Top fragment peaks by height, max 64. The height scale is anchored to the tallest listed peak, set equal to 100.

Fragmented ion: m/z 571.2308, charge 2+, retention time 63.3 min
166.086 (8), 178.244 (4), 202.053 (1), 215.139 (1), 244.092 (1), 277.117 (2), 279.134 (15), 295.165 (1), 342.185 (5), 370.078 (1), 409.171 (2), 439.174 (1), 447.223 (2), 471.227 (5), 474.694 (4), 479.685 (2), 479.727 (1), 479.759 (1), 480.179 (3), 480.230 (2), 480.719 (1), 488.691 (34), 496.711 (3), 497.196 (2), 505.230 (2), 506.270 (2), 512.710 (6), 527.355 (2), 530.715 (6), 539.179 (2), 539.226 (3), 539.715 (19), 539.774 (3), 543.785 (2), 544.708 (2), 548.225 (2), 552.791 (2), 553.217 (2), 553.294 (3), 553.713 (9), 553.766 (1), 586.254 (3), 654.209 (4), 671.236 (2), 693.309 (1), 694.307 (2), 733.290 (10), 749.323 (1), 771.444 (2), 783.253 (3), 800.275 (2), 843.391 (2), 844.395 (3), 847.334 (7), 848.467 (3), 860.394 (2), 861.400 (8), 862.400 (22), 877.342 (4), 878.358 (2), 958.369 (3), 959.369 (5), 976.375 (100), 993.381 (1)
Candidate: MPLEDM[+15.9949]NEF
Probability correct: 0.99
Modifications: oxidation on M6
Chemical formula: C48H72N10O18S2
Monoisotopic mass: 1140.4467 Da
Mass error: +0.3 ppm
Share of listed intensity explained: 44%
Bonds covered: 6 of 8
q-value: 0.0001
Taxon: Homo sapiens
Stretches of unproven order: M1-L3
Peak assignments: y1 (166.086), y3 (409.171), y5 (671.236), y6 (800.275), b3 (342.185), b4 (471.227), b5 (586.254), b6 (733.290), b7 (847.334), b8 (976.375), y2-H2O (277.117), y4-NH3 (539.179), y5-NH3 (654.209), y6-NH3 (783.253), y8-NH3 (993.381), b8-H2O (958.369), internal NE (244.092)

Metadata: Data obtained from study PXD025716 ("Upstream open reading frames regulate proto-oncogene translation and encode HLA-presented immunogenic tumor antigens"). Sampled organism(s): Homo sapiens. Recorded for this sample: material: CD34-enriched hematopoietic progenitor cells from mobilized blood; clinical group: benign (no hematological malignancy); extract: HLA class I peptides (W6/32 immunoaffinity); method: nano-LC-MS/MS, Orbitrap Fusion Lumos, CID, positive. Protease digestion: not performed. Fragmentation = CID.